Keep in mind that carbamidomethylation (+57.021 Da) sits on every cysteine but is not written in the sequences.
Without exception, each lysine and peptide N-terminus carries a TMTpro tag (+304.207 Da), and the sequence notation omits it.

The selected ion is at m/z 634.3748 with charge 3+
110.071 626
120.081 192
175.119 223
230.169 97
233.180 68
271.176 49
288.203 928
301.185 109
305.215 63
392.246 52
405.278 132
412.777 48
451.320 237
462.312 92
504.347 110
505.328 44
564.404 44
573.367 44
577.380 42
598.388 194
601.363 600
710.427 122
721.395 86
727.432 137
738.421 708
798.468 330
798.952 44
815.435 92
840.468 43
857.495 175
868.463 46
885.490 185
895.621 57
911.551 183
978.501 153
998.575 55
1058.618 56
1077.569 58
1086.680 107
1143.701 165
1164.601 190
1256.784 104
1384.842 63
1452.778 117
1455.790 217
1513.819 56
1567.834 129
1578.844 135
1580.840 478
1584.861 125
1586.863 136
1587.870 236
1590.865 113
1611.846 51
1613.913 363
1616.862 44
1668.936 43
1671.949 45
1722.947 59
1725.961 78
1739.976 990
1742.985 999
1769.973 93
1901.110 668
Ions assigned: 175.12 y1, 288.20 y2, 815.44 y7, 978.50 y8, 1077.57 y9, 1164.60 y10, 412.78 b2++, 462.31 b3++, 1086.68 b4, 1143.70 b5, 1256.78 b6, 1384.84 b7, 1613.91 b9, 271.18 y2-NH3, 798.95 b9-NH3++, 895.62 a3, 1901.11 precursor, 305.22 intact tag
Best candidate: KSVYGLQNDIR [99%]
Modifications: only the fixed ones; Precursor error: -0.1 ppm; Share of listed intensity explained: 28%; Bond coverage: 9 of 10; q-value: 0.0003; Species: Rattus norvegicus

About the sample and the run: The sample originates from Rattus norvegicus. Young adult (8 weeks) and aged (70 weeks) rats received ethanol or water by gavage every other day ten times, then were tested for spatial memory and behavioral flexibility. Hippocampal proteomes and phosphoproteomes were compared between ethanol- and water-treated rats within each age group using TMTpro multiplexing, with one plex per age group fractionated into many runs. Experimental condition: material: hippocampus; time: aged (70 weeks old at start); tmt mix: ethanol gavage and water gavage rats; fraction: 13. The protease here was trypsin. Instrument | Q Exactive HF.